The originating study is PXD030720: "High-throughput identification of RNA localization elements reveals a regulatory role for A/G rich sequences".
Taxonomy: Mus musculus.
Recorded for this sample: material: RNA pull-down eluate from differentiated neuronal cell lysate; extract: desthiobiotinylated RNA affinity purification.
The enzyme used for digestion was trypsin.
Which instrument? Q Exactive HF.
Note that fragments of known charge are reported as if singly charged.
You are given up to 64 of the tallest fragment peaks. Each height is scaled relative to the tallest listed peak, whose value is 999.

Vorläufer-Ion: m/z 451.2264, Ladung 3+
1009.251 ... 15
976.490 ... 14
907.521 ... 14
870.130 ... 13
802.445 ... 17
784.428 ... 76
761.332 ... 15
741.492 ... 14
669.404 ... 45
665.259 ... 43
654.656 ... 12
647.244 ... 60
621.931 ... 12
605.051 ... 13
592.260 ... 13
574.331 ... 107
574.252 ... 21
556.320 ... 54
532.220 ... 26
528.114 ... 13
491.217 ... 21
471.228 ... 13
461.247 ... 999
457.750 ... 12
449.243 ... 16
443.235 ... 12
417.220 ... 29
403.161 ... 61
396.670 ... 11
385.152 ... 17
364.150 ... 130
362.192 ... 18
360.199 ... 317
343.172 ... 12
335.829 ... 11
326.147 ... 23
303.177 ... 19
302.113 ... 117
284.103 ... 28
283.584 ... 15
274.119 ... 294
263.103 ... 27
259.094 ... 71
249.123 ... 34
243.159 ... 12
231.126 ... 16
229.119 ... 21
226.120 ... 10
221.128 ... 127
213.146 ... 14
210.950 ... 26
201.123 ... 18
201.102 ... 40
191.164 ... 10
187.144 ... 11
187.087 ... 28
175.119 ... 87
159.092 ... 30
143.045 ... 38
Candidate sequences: {"DWTFDLLTGQR": "very strong, 99%"}
Modified residues: none
Chemical formula: C61H90N16O19
Calculated mass: 1350.6568 Da
Bond coverage: 9 of 10
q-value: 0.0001
Precursor neutral mass: 1350.657 Da
Order taken from the database: D1-W2
Peak labels:
- 175.119: y(1)
- 303.177: y(2)
- 360.199: y(3)
- 461.247: y(4)
- 231.126: y(4)^2
- 574.331: y(5)
- 802.445: y(7)
- 302.113: b(2)
- 403.161: b(3)
- 665.259: b(5)
- 343.172: y(3)-17
- 443.235: y(4)-18
- 556.320: y(5)-18
- 669.404: y(6)-18
- 784.428: y(7)-18
- 284.103: b(2)-18
- 385.152: b(3)-18
- 532.220: b(4)-18
- 647.244: b(5)-18
- 274.119: a(2)
- 201.123: int(DL-28)
- 221.128: int(TF-28)
- 229.119: int(DL)
- 249.123: int(TF)
- 263.103: int(FD)
- 364.150: int(TFD)
- 159.092: immonium W